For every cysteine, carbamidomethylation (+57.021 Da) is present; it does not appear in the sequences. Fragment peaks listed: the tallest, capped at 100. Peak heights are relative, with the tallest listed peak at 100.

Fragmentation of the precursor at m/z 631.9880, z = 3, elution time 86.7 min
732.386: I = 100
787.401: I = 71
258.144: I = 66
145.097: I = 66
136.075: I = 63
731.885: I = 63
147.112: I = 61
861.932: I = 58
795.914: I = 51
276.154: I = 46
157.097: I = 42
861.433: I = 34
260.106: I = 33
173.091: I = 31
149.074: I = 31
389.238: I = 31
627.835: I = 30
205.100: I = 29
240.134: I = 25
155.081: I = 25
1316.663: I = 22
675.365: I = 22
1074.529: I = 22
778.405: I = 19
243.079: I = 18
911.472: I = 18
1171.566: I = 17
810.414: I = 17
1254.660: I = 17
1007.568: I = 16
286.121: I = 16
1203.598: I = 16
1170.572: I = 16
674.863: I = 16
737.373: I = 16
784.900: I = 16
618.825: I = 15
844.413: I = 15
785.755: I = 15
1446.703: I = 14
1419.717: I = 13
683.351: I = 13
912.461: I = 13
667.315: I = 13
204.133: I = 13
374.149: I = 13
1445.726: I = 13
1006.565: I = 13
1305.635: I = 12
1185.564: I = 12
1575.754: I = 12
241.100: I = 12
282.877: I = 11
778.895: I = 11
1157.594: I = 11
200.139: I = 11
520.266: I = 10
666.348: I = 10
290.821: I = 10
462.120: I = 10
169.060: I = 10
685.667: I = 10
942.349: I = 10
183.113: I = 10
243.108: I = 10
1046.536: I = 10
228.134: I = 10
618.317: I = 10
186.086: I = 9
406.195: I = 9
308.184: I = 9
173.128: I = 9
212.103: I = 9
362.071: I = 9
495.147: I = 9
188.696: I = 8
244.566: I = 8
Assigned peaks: 147.112: y1; 276.154: y2; 389.238: y3; 666.348: y5; 1006.565: y8; 618.317: y10 2+; 674.863: y11 2+; 731.885: y12 2+; 795.914: y13 2+; 861.433: y14 2+; 173.091: b2; 258.144: y2-H2O; 1445.726: y12-NH3; 787.401: y13-NH3 2+; 155.081: b2-H2O; 286.121: b3-H2O; 145.097: a2; 186.086: internal-AN; 200.139: internal-NL-CO; 228.134: internal-NL; 243.108: internal-QN; 260.106: internal-MQ; 374.149: internal-MQN; 406.195: internal-YLE; 136.075: imm(Y); 675.365: y11 2+ M+1; 732.386: y12 2+ M+1; 861.932: y14 2+ M+1
Assignment: ATMQNLNDRLANYLEK
Conf.: 0.99
Other contenders: none close
Mods: none | Calculated mass: 1892.9414 Da | Precursor mass error: +0.4 ppm | Cleavages seen: 10 of 15 | Source protein: Keratin 15 (krt94, A0A671TYG0) | Residues: 116-131 | Measured neutral mass: 1892.942 Da

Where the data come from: Species: Sparus aurata. Recorded for this sample: material: skin mucus; treatment: hypoxia. Proteins were subjected to digestion with trypsin. Tandem mass spectra were obtained on Q Exactive.